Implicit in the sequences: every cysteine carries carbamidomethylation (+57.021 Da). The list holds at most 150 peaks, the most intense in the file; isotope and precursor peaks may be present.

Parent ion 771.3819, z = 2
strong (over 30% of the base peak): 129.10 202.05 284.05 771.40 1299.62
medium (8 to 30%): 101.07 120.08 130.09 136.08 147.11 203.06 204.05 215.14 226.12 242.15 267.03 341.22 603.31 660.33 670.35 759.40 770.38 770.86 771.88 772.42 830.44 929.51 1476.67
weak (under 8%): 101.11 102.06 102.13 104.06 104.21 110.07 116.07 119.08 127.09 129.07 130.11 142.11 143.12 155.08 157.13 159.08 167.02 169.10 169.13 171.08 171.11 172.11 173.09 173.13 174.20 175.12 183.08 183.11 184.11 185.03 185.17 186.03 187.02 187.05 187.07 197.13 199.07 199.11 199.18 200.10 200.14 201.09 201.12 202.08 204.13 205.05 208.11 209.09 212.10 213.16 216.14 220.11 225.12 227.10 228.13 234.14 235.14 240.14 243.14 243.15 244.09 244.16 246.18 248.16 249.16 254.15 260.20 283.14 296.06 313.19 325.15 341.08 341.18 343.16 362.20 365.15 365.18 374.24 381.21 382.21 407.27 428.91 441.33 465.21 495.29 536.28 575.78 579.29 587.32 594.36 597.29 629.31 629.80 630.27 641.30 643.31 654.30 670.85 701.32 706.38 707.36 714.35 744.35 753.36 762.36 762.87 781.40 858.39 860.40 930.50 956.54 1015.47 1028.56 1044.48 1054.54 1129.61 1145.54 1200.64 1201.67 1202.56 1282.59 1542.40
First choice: KNPGTSVNFSEFSK
How sure: very strong, 99%
Modified residues: none | Theoretical neutral mass: 1540.7522 Da | Error: -1.9 ppm | Explained intensity: 23% | Bonds covered: 10 of 13 | Taxon: Danio rerio | Precursor neutral mass: 1540.749 Da | Order not fixed by the main ion series: K1-N2, S6-V7, S10-E11
Fragment annotation: 147.11 is y1, 234.14 is y2, 381.21 is y3, 597.29 is y5, 744.35 is y6, 858.39 is y7, 1044.48 is y9, 1145.54 is y10, 1202.56 is y11, 1299.62 is y12, 243.15 is b2, 129.10 is y1-H2O, 130.09 is y1-NH3, 216.14 is y2-H2O, 1282.59 is y12-NH3, 641.30 is y12-H2O++, 226.12 is b2-NH3, 1015.47 is b10-NH3, 101.11 is a1, 762.87 is p-NH3++, 102.06 is imm E, 120.08 is imm F, 130.11 is y1-H2O 13C

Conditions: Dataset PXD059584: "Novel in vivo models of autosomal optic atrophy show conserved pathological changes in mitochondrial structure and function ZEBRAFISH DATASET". Origin (species): Danio rerio. Recorded for this sample: material: larval heads. The sample was digested using trypsin. The instrument was Q Exactive. Processing: isotope clusters collapsed and converted to charge 1; other peaks left as measured.